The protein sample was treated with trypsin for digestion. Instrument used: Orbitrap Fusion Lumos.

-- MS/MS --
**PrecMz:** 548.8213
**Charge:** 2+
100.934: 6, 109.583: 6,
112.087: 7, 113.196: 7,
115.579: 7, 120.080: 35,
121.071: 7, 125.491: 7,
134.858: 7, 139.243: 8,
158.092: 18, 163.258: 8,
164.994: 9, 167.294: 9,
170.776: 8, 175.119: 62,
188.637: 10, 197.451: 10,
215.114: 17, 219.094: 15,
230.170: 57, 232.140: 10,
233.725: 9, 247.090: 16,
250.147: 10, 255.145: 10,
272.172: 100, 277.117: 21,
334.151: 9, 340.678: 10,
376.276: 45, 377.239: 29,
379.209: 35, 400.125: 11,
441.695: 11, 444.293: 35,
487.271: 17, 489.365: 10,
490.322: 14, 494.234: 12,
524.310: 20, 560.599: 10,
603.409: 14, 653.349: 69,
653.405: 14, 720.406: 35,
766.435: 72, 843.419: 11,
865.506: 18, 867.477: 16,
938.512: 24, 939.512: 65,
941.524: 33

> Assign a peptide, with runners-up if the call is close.
(+229.16)-FFELVGR [0.99]

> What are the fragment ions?
  112.087 imm. R-NH3
  120.080 imm. F
  158.092 y1-NH3
  175.119 y1
  215.114 y2-NH3
  230.170 intact tag
  232.140 y2
  377.239 b1
  444.293 y4
  524.310 b2
  653.349 b3
  720.406 y6
  766.435 b4
  865.506 b5

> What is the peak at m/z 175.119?
The signal at m/z 175.119 is annotated y1: the last residue (R), charge 1+.

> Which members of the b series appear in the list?
b1, b2, b3, b4 and b5.

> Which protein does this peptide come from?
Sulfotransferase (HS3ST1, A0A8C0M462), residues 294 to 300.

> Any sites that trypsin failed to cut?
Zero missed sites.